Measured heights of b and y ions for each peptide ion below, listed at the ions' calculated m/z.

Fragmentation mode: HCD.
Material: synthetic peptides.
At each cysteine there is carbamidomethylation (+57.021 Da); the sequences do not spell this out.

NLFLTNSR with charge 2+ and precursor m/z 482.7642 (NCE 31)
m/z=175.119 | int=26 | ion=y1+;
m/z=228.134 | int=38 | ion=b2+;
m/z=262.151 | int=6 | ion=y2+;
m/z=375.203 | int=18 | ion=b3+;
m/z=376.194 | int=10 | ion=y3+;
m/z=477.242 | int=36 | ion=y4+;
m/z=488.287 | int=1 | ion=b4+;
m/z=589.334 | int=2 | ion=b5+;
m/z=590.326 | int=59 | ion=y5+;
m/z=703.377 | int=1 | ion=b6+;
m/z=737.394 | int=100 | ion=y6+;
m/z=850.478 | int=2 | ion=y7+

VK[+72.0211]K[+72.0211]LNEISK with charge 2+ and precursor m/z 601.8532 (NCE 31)
m/z=147.113 | int=22 | ion=y1+;
m/z=234.145 | int=44 | ion=y2+;
m/z=300.192 | int=56 | ion=b2+;
m/z=347.229 | int=16 | ion=y3+;
m/z=428.742 | int=3 | ion=b6++;
m/z=452.261 | int=5 | ion=y7++;
m/z=476.271 | int=10 | ion=y4+;
m/z=485.284 | int=1 | ion=b7++;
m/z=500.308 | int=22 | ion=b3+;
m/z=552.319 | int=57 | ion=y8++;
m/z=590.314 | int=25 | ion=y5+;
m/z=613.392 | int=4 | ion=b4+;
m/z=703.398 | int=51 | ion=y6+;
m/z=727.435 | int=2 | ion=b5+;
m/z=856.477 | int=9 | ion=b6+;
m/z=903.515 | int=100 | ion=y7+;
m/z=969.562 | int=1 | ion=b7+;
m/z=1103.631 | int=15 | ion=y8+

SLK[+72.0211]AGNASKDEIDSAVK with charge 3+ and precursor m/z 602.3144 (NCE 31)
m/z=147.113 | int=33 | ion=y1+;
m/z=159.113 | int=1 | ion=y3++;
m/z=201.123 | int=31 | ion=b2+;
m/z=246.181 | int=20 | ion=y2+;
m/z=317.218 | int=4 | ion=y3+;
m/z=322.174 | int=1 | ion=b6++;
m/z=357.693 | int=1 | ion=b7++;
m/z=401.209 | int=1 | ion=b8++;
m/z=401.239 | int=26 | ion=b3+;
m/z=404.250 | int=22 | ion=y4+;
m/z=465.256 | int=1 | ion=b9++;
m/z=472.277 | int=5 | ion=b4+;
m/z=502.767 | int=8 | ion=y9++;
m/z=519.277 | int=9 | ion=y5+;
m/z=522.770 | int=1 | ion=b10++;
m/z=546.283 | int=4 | ion=y10++;
m/z=581.801 | int=6 | ion=y11++;
m/z=632.361 | int=6 | ion=y6+;
m/z=638.823 | int=4 | ion=y12++;
m/z=643.341 | int=1 | ion=b6+;
m/z=667.333 | int=33 | ion=y13++;
m/z=701.346 | int=2 | ion=b13++;
m/z=702.852 | int=83 | ion=y14++;
m/z=714.378 | int=1 | ion=b7+;
m/z=761.404 | int=8 | ion=y7+;
m/z=802.910 | int=100 | ion=y15++;
m/z=859.452 | int=3 | ion=y16++;
m/z=876.431 | int=20 | ion=y8+;
m/z=1004.526 | int=14 | ion=y9+;
m/z=1091.558 | int=11 | ion=y10+;
m/z=1162.595 | int=5 | ion=y11+;
m/z=1173.575 | int=1 | ion=b11+;
m/z=1276.638 | int=2 | ion=y12+;
m/z=1333.659 | int=5 | ion=y13+;
m/z=1404.697 | int=1 | ion=y14+

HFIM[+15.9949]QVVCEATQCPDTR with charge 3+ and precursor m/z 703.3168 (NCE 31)
m/z=175.119 | int=27 | ion=y1+;
m/z=244.627 | int=2 | ion=y4++;
m/z=273.131 | int=10 | ion=b4++;
m/z=276.167 | int=100 | ion=y2+;
m/z=285.135 | int=21 | ion=b2+;
m/z=324.642 | int=3 | ion=y5++;
m/z=337.160 | int=25 | ion=b5++;
m/z=386.694 | int=30 | ion=b6++;
m/z=391.194 | int=10 | ion=y3+;
m/z=398.219 | int=18 | ion=b3+;
m/z=436.228 | int=12 | ion=b7++;
m/z=488.246 | int=65 | ion=y4+;
m/z=539.235 | int=13 | ion=y9++;
m/z=545.254 | int=27 | ion=b4+;
m/z=580.765 | int=26 | ion=b9++;
m/z=666.807 | int=1 | ion=b11++;
m/z=673.313 | int=61 | ion=b5+;
m/z=730.837 | int=1 | ion=b12++;
m/z=772.381 | int=64 | ion=b6+;
m/z=871.449 | int=47 | ion=b7+;
m/z=912.408 | int=10 | ion=y15++;
m/z=948.420 | int=6 | ion=y8+;
m/z=1077.463 | int=3 | ion=y9+;
m/z=1160.523 | int=11 | ion=b9+;
m/z=1336.562 | int=1 | ion=y11+

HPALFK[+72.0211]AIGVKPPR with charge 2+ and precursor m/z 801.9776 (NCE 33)
m/z=175.119 | int=13 | ion=y1+;
m/z=235.119 | int=100 | ion=b2+;
m/z=272.172 | int=3 | ion=y2+;
m/z=306.156 | int=7 | ion=b3+;
m/z=369.224 | int=43 | ion=y3+;
m/z=419.235 | int=8 | ion=b7++;
m/z=419.240 | int=8 | ion=b4+;
m/z=497.319 | int=13 | ion=y4+;
m/z=519.327 | int=2 | ion=y9++;
m/z=566.309 | int=4 | ion=b5+;
m/z=592.861 | int=5 | ion=y10++;
m/z=596.388 | int=4 | ion=y5+;
m/z=649.403 | int=10 | ion=y11++;
m/z=653.409 | int=30 | ion=y6+;
m/z=684.922 | int=9 | ion=y12++;
m/z=733.448 | int=67 | ion=y13++;
m/z=766.425 | int=3 | ion=b6+;
m/z=766.493 | int=18 | ion=y7+;
m/z=837.462 | int=3 | ion=b7+;
m/z=837.531 | int=35 | ion=y8+;
m/z=950.546 | int=4 | ion=b8+;
m/z=1007.567 | int=4 | ion=b9+;
m/z=1037.647 | int=26 | ion=y9+;
m/z=1106.636 | int=6 | ion=b10+;
m/z=1184.715 | int=42 | ion=y10+;
m/z=1234.731 | int=4 | ion=b11+;
m/z=1297.799 | int=62 | ion=y11+;
m/z=1368.836 | int=90 | ion=y12+;
m/z=1428.836 | int=2 | ion=b13+;
m/z=1465.889 | int=40 | ion=y13+

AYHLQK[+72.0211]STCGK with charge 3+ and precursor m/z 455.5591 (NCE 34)
m/z=147.113 | int=11 | ion=y1+;
m/z=204.134 | int=37 | ion=y2+;
m/z=235.108 | int=2 | ion=b2+;
m/z=243.129 | int=1 | ion=b4++;
m/z=276.626 | int=1 | ion=y5++;
m/z=307.158 | int=1 | ion=b5++;
m/z=372.167 | int=100 | ion=b3+;
m/z=440.713 | int=1 | ion=y7++;
m/z=450.732 | int=1 | ion=b7++;
m/z=465.213 | int=1 | ion=y4+;
m/z=485.251 | int=35 | ion=b4+;
m/z=613.309 | int=35 | ion=b5+;
m/z=813.425 | int=4 | ion=b6+;
m/z=900.457 | int=1 | ion=b7+

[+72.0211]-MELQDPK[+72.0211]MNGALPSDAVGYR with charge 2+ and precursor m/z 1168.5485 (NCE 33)
m/z=175.119 | int=17 | ion=y1+;
m/z=395.204 | int=22 | ion=y3+;
m/z=494.272 | int=6 | ion=y4+;
m/z=565.309 | int=16 | ion=y5+;
m/z=864.421 | int=100 | ion=y8+;
m/z=977.505 | int=29 | ion=y9+;
m/z=1105.564 | int=14 | ion=y11+;
m/z=1219.607 | int=11 | ion=y12+

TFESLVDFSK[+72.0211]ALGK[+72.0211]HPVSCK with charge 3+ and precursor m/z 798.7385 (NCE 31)
m/z=147.113 | int=15 | ion=y1+;
m/z=249.123 | int=100 | ion=b2+;
m/z=307.143 | int=9 | ion=y2+;
m/z=378.166 | int=15 | ion=b3+;
m/z=394.175 | int=3 | ion=y3+;
m/z=464.239 | int=2 | ion=y7++;
m/z=465.198 | int=12 | ion=b4+;
m/z=578.282 | int=2 | ion=b5+;
m/z=590.297 | int=46 | ion=y5+;
m/z=649.319 | int=7 | ion=b11++;
m/z=677.350 | int=3 | ion=b6+;
m/z=792.377 | int=2 | ion=b7+;
m/z=908.967 | int=30 | ion=y15++;
m/z=927.472 | int=5 | ion=y7+;
m/z=984.493 | int=5 | ion=y8+;
m/z=1001.020 | int=5 | ion=b17++;
m/z=1147.080 | int=1 | ion=y19++;
m/z=1226.594 | int=5 | ion=b10+

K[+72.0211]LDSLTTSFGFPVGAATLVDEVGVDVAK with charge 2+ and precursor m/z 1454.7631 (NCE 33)
m/z=147.113 | int=14 | ion=y1+;
m/z=218.150 | int=31 | ion=y2+;
m/z=314.207 | int=64 | ion=b2+;
m/z=317.218 | int=30 | ion=y3+;
m/z=429.234 | int=96 | ion=b3+;
m/z=432.245 | int=53 | ion=y4+;
m/z=516.266 | int=51 | ion=b4+;
m/z=531.314 | int=13 | ion=y5+;
m/z=588.335 | int=100 | ion=y6+;
m/z=629.350 | int=16 | ion=b5+;
m/z=687.404 | int=50 | ion=y7+;
m/z=730.398 | int=17 | ion=b6+;
m/z=816.446 | int=57 | ion=y8+;
m/z=831.446 | int=5 | ion=b7+;
m/z=883.454 | int=5 | ion=b17++;
m/z=918.478 | int=7 | ion=b8+;
m/z=931.473 | int=65 | ion=y9+;
m/z=1030.542 | int=46 | ion=y10+;
m/z=1065.546 | int=3 | ion=b9+;
m/z=1122.568 | int=6 | ion=b10+;
m/z=1143.626 | int=25 | ion=y11+;
m/z=1244.673 | int=36 | ion=y12+;
m/z=1269.636 | int=5 | ion=b11+;
m/z=1315.710 | int=28 | ion=y13+;
m/z=1386.747 | int=12 | ion=y14+;
m/z=1443.769 | int=51 | ion=y15+;
m/z=1542.837 | int=6 | ion=y16+;
m/z=1639.890 | int=99 | ion=y17+;
m/z=1786.958 | int=7 | ion=y18+;
m/z=1843.980 | int=20 | ion=y19+;
m/z=1991.048 | int=7 | ion=y20+